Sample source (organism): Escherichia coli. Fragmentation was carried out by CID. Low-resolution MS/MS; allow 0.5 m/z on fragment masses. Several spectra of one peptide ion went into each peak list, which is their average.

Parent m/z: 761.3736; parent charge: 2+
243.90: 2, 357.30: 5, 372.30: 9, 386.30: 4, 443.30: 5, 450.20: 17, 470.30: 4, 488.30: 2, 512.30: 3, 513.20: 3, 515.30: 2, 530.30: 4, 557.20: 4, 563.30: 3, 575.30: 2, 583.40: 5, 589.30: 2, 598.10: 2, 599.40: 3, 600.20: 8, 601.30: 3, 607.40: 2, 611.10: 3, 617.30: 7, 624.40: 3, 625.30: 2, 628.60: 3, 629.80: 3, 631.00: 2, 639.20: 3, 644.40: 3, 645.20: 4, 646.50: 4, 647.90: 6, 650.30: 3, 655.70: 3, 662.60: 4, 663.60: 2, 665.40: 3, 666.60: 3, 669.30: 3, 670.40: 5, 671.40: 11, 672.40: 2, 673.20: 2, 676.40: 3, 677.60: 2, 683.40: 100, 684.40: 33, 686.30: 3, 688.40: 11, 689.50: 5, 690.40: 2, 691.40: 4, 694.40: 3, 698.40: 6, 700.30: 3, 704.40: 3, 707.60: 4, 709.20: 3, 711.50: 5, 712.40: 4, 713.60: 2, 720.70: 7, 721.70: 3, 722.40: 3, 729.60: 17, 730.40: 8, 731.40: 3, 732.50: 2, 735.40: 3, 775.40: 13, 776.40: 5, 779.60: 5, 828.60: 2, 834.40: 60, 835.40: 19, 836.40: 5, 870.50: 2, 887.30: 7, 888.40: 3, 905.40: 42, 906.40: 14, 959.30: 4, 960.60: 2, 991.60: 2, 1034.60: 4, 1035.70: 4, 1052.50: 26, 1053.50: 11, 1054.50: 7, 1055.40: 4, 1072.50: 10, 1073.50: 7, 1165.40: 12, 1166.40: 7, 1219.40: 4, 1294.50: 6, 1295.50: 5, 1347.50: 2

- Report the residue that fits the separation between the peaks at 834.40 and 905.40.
  Delta = 71.00; match: alanine (A) (residue mass 71.04).

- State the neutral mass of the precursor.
  The neutral mass is 1520.733 Da, from (m/z − 1.00728) × 2.

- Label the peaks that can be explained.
  * 450.20 = y3 +M[Oxidation]QR
* 563.30 = y4 +I
* 650.30 = y5 +S
* 834.40 = y7 +SP
* 905.40 = y8 +A
* 1052.50 = y9 +M[Oxidation]
* 1165.40 = y10 +L
* 357.30 = b3 +NIE
* 470.30 = b4 +L
* 617.30 = b5 +M[Oxidation]
* 688.40 = b6 +A
* 775.40 = b7 +S
* 1072.50 = b10 +PSI
* 600.20 = b5-NH3
* 670.40 = b6-H2O
* 671.40 = b6-NH3
* 589.30 = a5
* 601.30 = b5-NH3 M+1
* 672.40 = b6-NH3 M+1
* 689.50 = b6 M+1
* 776.40 = b7 M+1
* 835.40 = y7 M+1
* 906.40 = y8 M+1
* 1053.50 = y9 M+1
* 1073.50 = b10 M+1
* 1166.40 = y10 M+1

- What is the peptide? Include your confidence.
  {"NIELM[Oxidation]ASPSIM[Oxidation]QR": "very strong"}

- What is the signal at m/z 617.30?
  The signal at m/z 617.30 corresponds to b5, namely the first 5 residues (NIELM), charge 1+.

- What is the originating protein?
  Glutathione-binding protein GsiB (gsiB, P75797), residues 257 to 269.

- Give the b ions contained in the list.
  b3, b4, b5, b6, b7 and b10.